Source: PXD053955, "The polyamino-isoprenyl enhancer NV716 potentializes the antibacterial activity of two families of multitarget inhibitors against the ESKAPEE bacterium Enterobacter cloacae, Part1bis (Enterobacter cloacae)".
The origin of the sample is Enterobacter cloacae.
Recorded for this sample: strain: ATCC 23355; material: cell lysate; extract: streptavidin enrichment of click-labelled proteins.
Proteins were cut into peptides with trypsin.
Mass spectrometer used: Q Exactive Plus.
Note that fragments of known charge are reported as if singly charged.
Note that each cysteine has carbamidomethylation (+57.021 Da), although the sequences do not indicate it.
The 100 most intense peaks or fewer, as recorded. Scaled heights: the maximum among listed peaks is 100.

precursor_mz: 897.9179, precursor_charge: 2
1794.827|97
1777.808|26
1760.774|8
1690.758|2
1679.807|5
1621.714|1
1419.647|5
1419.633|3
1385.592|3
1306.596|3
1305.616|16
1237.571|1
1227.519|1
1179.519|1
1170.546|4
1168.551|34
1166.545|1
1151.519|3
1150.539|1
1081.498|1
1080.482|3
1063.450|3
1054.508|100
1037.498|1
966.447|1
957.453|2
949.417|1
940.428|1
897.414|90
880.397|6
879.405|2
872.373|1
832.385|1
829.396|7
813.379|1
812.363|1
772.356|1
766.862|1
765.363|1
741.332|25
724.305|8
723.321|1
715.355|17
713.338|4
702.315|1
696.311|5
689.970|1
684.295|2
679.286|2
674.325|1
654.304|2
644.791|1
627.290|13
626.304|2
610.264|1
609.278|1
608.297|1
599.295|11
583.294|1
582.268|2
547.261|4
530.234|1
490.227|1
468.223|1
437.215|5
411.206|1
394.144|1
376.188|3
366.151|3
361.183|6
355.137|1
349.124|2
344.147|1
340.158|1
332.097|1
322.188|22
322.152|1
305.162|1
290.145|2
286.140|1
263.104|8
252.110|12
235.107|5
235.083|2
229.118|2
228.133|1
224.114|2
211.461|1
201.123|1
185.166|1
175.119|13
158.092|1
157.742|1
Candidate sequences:
* DFLNHNPQNPAWADR (very strong, 99%)
Mods: none
Monoisotopic mass: 1793.8234 Da
Precursor mass error: -1.2 ppm
Backbone bonds with an ion: 13 of 14
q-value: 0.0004
Neutral mass: 1793.821 Da
Residues the ladder does not order: P10-A11
Peak identities: y1-NH3 = 158.09, y1 = 175.12, int(NH-CO) = 224.11, int(LN) = 228.13, a2 = 235.11, int(NH) = 252.11, b2 = 263.10, y2 = 290.15, int(NPQ) = 340.16, y3 = 361.18, int(NHN) = 366.15, b3 = 376.19, int(QNPA) = 411.21, int(PQNP) = 437.22, b4 = 490.23, y4-NH3 = 530.23, y4 = 547.26, a5 = 599.30, b5-H2O = 609.28, b5-NH3 = 610.26, b5 = 627.29, y11-NH3 2+ = 644.79, a6 = 713.34, y6 = 715.36, b6-H2O = 723.32, b6-NH3 = 724.31, b6 = 741.33, y13 2+ = 766.86, y7-NH3 = 812.36, y7-NH3 isotope = 813.38, y7 = 829.40, y8-NH3 = 940.43, b8-NH3 = 949.42, y8 = 957.45, b8 = 966.45, y9 = 1054.51, b9-NH3 = 1063.45, b9 = 1080.48, b9 isotope = 1081.50, y10-H2O = 1150.54, y10-NH3 = 1151.52, y10 = 1168.55, y11 = 1305.62, y12 = 1419.65, y14 = 1679.81, precursor = 1794.83